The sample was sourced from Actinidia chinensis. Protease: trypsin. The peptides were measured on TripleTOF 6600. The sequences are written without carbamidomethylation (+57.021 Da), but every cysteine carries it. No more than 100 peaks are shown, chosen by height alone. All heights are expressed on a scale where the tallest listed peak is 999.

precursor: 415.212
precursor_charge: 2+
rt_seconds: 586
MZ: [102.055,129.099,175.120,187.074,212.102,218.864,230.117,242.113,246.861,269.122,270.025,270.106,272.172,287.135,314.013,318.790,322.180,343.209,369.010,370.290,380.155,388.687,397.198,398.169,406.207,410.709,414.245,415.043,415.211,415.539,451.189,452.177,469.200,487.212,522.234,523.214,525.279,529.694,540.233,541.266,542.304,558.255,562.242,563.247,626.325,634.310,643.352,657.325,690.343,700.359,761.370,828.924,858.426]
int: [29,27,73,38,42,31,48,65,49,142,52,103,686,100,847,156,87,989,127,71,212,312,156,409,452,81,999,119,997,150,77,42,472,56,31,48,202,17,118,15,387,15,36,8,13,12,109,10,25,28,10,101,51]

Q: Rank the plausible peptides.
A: EGTQAAPR (0.99)

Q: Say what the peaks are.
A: 175.120 is y1, 272.172 is y2, 343.209 is y3, 542.304 is y5, 643.352 is y6, 322.180 is y6²⁺, 187.074 is b2, 487.212 is b5, 558.255 is b6, 525.279 is y5-NH3, 626.325 is y6-NH3, 270.106 is b3-H2O, 398.169 is b4-H2O, 469.200 is b5-H2O, 102.055 is a1, 406.207 is precursor-H2O²⁺, 415.211 is precursor²⁺, 269.122 is internal GTQ-H2O, 287.135 is internal GTQ

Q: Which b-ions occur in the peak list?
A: b2, b5 and b6.

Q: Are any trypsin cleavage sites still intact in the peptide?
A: Count: 0.

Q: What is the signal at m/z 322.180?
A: m/z 322.180 represents y6²⁺, namely the last 6 residues (TQAAPR), charge 2+.

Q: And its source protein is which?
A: Ribosomal protein L37 (CEY00_Acc22260, A0A2R6PSS1), residues 79 to 86; number of other genes with the same peptide: 2.